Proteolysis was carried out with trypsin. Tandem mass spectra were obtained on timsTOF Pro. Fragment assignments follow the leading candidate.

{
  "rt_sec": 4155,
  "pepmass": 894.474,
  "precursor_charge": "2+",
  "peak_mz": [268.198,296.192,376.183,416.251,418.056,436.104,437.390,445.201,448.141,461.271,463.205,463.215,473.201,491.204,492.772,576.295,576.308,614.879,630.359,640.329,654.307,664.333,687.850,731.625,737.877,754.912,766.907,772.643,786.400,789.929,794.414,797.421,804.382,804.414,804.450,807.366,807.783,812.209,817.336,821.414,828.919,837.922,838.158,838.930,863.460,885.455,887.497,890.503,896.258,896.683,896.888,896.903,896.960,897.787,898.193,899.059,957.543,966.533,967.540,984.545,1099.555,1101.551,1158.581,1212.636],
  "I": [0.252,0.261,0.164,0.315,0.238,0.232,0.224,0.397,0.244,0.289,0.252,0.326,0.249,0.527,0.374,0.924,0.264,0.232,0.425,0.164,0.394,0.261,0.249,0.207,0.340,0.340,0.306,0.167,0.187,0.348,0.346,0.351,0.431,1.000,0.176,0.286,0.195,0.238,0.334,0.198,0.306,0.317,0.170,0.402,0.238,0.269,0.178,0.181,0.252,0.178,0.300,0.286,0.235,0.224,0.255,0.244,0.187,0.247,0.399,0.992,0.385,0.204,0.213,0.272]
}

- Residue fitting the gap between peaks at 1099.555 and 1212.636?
  The gap amounts to 113.081; the matching residue is leucine or isoleucine (L/I) at residue mass 113.084.

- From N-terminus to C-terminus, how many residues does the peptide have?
  It contains 15 residues.

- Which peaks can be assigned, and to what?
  {"y5": 630.359, "y7": 887.497, "y8": 984.545, "y8++": 492.772, "y9": 1099.555, "y10": 1212.636, "y11++": 664.333, "y12++": 737.877, "y13++": 794.414, "y14++": 837.922, "b4": 461.271, "b5": 576.308, "b7": 804.414, "b10": 1158.581, "b14++": 821.414, "y8-H2O": 966.533, "y8-NH3": 967.540, "y14-H2O++": 828.919, "b3-H2O": 296.192, "b7-H2O": 786.400, "parent-H2O++": 885.455, "internal-LFD": 376.183, "internal-SLFD": 463.215}

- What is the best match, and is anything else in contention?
  LSLFDIDPEKPSWLK
Confidence in the match: high